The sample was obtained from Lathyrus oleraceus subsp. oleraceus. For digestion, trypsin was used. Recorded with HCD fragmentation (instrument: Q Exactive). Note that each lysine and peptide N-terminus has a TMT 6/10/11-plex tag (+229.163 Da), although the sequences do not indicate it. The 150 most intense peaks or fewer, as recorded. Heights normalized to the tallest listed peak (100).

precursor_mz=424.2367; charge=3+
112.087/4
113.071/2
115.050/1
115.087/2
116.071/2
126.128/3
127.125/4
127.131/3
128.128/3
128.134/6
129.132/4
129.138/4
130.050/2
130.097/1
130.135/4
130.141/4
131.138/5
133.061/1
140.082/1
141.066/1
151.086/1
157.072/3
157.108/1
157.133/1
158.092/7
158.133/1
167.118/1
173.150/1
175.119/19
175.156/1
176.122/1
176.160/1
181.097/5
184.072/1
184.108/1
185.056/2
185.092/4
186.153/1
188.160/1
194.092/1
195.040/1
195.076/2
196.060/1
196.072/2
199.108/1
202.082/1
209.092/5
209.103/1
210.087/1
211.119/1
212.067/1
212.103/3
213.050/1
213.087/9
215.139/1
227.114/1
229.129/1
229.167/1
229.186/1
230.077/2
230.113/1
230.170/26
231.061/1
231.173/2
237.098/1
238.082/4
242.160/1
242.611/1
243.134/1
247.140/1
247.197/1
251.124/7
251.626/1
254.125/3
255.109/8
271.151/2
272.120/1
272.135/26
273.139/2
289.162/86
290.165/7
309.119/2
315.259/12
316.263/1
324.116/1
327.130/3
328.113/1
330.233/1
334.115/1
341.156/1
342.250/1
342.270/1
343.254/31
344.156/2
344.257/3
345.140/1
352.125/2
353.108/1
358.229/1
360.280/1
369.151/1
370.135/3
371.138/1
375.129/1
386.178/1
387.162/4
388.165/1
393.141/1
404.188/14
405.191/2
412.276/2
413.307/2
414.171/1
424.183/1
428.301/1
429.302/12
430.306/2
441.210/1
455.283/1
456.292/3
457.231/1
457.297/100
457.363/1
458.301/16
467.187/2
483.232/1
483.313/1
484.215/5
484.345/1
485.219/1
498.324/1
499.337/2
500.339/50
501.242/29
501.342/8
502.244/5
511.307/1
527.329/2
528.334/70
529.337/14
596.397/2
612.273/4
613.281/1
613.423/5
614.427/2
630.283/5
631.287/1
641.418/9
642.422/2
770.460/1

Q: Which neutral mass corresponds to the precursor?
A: 1269.688 Da [(m/z − 1.00728) × 3].

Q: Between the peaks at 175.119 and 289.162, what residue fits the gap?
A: Observed difference: 114.043. Matching residue: asparagine (N). Residue mass: 114.043.

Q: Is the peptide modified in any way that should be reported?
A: Nope.

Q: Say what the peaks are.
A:
457.297	b2+
289.162	y2+
528.334	b3+
500.339	a3+
343.254	b1+
501.242	y4+
272.135	y2-NH3+
230.170	whole tag
175.119	y1+
458.301	b2+ isotope
529.337	b3+ isotope
404.188	y3+
429.302	a2+
315.259	a1+
641.418	b4+
213.087	internal PD
501.342	a3+ isotope
251.124	y4++
290.165	y2+ isotope
158.092	y1-NH3+
128.134	reporter ion
484.215	y4-NH3+
613.423	a4+
131.138	reporter ion
630.283	y5+
502.244	y4+ isotope
387.162	y3-NH3+
127.125	reporter ion
112.087	R-NH3 immonium
612.273	y5-H2O+
130.135	reporter ion
185.092	internal PD-CO
129.138	reporter ion
129.132	reporter ion
130.141	reporter ion
128.128	reporter ion
327.130	internal PDN
126.128	reporter ion
127.131	reporter ion
344.257	b1+ isotope
273.139	y2-NH3+ isotope
642.422	b4+ isotope
230.077	internal DN
405.191	y3+ isotope
271.151	y2-H2O+
430.306	a2+ isotope
231.173	whole tag isotope
614.427	a4+ isotope
251.626	y4++ isotope
316.263	a1+ isotope
157.108	y1-H2O+
215.139	internal LE-CO
613.281	y5-H2O+ isotope
176.122	y1+ isotope
770.460	b5+
631.287	y5+ isotope
485.219	y4-NH3+ isotope
511.307	b3-NH3+
202.082	internal DN-CO
483.232	y4-H2O+
243.134	internal LE
388.165	y3-NH3+ isotope
386.178	y3-H2O+
242.611	y4-NH3++

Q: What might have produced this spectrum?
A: LNALEPDNR - almost certain